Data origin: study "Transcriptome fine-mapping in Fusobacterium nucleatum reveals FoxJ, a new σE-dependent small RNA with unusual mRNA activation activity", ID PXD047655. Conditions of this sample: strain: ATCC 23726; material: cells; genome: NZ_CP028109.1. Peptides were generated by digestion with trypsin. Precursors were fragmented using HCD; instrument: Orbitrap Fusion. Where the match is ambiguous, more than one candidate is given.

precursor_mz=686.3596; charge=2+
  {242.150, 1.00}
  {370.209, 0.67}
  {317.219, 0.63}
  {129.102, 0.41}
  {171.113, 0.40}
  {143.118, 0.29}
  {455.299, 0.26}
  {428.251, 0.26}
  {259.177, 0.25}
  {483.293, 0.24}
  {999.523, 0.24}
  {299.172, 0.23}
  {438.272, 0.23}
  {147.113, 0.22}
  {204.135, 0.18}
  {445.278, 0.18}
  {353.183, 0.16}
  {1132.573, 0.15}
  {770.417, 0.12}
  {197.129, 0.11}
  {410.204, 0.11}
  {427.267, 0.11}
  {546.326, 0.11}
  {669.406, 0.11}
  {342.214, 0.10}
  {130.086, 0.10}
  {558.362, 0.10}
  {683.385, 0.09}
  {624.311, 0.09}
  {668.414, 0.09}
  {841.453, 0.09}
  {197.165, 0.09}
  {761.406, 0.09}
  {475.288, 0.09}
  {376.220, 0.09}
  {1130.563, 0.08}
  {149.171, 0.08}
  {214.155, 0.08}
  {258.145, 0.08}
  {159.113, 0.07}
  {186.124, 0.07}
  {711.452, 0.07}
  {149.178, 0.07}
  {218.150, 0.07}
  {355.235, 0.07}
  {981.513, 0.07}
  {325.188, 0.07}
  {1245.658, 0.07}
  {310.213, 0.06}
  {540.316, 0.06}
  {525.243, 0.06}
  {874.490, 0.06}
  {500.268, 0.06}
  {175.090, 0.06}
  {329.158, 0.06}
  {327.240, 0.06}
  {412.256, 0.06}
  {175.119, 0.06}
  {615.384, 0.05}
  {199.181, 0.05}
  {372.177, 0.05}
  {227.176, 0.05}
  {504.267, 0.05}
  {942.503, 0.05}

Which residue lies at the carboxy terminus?
Lysine, symbol K.

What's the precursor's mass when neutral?
From (m/z − 1.00728) × 2 we get 1370.705 Da.

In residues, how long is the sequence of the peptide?
It has 15 residues.

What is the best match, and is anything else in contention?
GLAMGTASHAVGTAK (prob. 99%)

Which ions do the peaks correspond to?
mz,ion
129.102,y1-H2O+
130.086,y1-NH3+
143.118,a2+
147.113,y1+
171.113,b2+
214.155,a3+
218.150,y2+
242.150,b3+
258.145,int VGT
376.220,y4+
475.288,y5+
500.268,y11++
546.326,y6+
683.385,y7+
770.417,y8+
841.453,y9+
942.503,y10+
981.513,y11-H2O+
999.523,y11+
1130.563,y12+

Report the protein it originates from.
LrgB-like protein (lrgB, D5REK9), residues 184 to 198.